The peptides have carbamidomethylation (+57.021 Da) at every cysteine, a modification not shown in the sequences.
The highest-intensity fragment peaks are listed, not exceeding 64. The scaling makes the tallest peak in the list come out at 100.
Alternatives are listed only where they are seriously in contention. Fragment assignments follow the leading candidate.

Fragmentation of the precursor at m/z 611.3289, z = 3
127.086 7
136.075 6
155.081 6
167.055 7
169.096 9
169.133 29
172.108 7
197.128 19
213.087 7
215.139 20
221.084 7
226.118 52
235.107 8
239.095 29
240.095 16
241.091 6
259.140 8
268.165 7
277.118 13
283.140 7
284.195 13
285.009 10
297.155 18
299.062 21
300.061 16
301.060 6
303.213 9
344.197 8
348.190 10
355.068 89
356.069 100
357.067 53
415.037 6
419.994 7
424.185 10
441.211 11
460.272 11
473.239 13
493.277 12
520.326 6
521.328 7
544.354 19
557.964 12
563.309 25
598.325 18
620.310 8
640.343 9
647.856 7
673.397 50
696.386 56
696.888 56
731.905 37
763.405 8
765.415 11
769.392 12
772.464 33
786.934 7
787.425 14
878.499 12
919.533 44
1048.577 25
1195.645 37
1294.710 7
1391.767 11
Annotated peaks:
- APV internal, 268.165
- GPQ internal, 283.140
- PQA internal, 297.155
- y2, 303.213
- PVF internal, 344.197
- b5-NH3, 424.185
- b5, 441.211
- y7++, 460.272
- PVFE internal, 473.239
- PQAPV internal, 493.277
- y4, 544.354
- y14+++, 563.309
- y9++, 598.325
- PVFEF internal, 620.310
- PQAPVF internal, 640.343
- y10++, 647.856
- y5, 673.397
- y11++, 696.386
- y11++ isotope, 696.888
- y12++, 731.905
- y6, 772.464
- y13-H2O++, 786.934
- y13-NH3++, 787.425
- y7, 919.533
- y8, 1048.577
- y9, 1195.645
- y10, 1294.710
- y11, 1391.767
Possible sequences:
* SGPQAPVFEFVEQLRK	99%
Calculated mass: 1830.9628 Da
Backbone bonds with an ion: 11 of 15
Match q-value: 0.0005
Protein match: Fatty acid synthase (FASN, P49327)
Protein positions: 652-667
Species: Homo sapiens
Order not fixed by the main ion series: S1-G2, P3-Q4, Q13-L14, R15-K16

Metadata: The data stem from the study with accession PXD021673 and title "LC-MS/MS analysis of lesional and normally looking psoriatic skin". The origin of the sample is Homo sapiens. Recorded for this sample: material: healthy skin; clinical group: healthy volunteer. Proteolysis: trypsin. Peptides were fragmented with HCD and the spectra were recorded on Q Exactive.